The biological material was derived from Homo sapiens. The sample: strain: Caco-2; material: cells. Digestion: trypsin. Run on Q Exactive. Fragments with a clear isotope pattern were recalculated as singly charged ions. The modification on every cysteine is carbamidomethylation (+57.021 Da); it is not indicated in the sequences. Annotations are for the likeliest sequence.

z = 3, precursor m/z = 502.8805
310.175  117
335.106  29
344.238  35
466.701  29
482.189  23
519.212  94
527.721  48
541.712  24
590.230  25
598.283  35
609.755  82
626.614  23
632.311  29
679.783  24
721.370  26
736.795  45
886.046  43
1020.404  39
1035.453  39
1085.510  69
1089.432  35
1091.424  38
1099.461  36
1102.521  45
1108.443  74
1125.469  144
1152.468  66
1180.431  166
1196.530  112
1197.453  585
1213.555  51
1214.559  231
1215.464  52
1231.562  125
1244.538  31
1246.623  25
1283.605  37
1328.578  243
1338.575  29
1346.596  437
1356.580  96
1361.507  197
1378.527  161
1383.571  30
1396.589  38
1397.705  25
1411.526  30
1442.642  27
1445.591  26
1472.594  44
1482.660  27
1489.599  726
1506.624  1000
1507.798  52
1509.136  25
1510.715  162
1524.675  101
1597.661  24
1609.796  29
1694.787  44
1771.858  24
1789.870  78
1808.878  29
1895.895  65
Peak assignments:
310.175 → y2 +YK
1346.596 → y11
1197.453 → b10
1214.559 → y10-H2O
1328.578 → y11-H2O
1020.404 → b9-NH3
1180.431 → b10-NH3
Sequences that fit: {"CNAYNISDVCYK": "40%", "another sequence or form": "60%"}
Neutral mass: 1505.620 Da